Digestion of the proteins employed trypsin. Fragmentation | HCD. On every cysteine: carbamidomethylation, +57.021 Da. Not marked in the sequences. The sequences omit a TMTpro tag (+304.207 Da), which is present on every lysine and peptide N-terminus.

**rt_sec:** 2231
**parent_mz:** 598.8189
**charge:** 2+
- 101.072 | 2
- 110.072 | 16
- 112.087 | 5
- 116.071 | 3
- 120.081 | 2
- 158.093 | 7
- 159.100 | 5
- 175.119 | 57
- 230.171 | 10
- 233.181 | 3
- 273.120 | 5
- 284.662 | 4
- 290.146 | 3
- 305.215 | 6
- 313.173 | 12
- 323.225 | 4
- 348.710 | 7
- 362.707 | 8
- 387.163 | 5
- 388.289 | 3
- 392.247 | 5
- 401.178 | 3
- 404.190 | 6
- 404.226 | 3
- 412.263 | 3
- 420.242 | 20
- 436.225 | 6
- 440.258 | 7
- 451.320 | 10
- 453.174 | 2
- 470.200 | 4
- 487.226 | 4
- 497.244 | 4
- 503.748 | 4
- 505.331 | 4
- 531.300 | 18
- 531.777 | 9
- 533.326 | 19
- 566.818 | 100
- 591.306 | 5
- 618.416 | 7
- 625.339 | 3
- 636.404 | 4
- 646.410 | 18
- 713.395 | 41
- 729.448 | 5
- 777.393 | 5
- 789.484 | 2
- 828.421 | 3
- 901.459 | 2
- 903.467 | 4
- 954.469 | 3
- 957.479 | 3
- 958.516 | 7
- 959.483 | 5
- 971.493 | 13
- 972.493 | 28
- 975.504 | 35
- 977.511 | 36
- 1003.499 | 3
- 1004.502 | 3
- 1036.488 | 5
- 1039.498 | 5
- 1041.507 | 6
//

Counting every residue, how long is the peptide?
Length: 7 residues.

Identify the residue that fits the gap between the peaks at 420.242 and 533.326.
Spacing 113.084 -> leucine or isoleucine (L/I), residue mass 113.084.

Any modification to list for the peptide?
Yes, oxidation on M4.

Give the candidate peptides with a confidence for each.
DLLM(ox)NDR, secure, 99%

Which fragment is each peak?
* 175.12 = y1
* 290.15 = y2
* 404.19 = y3
* 777.39 = y6
* 420.24 = b1
* 533.33 = b2
* 646.41 = b3
* 158.09 = y1-NH3
* 273.12 = y2-NH3
* 387.16 = y3-NH3
* 487.23 = y4-CH4SO
* 713.40 = y6-CH4SO
* 729.45 = b4-CH4SO
* 958.52 = b6-CH4SO
* 1004.50 = b6-H2O
* 392.25 = a1
* 505.33 = a2
* 618.42 = a3
* 566.82 = parent-CH4SO++
* 112.09 = Imm-R-NH3
* 305.22 = intact tag

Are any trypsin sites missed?
It has none.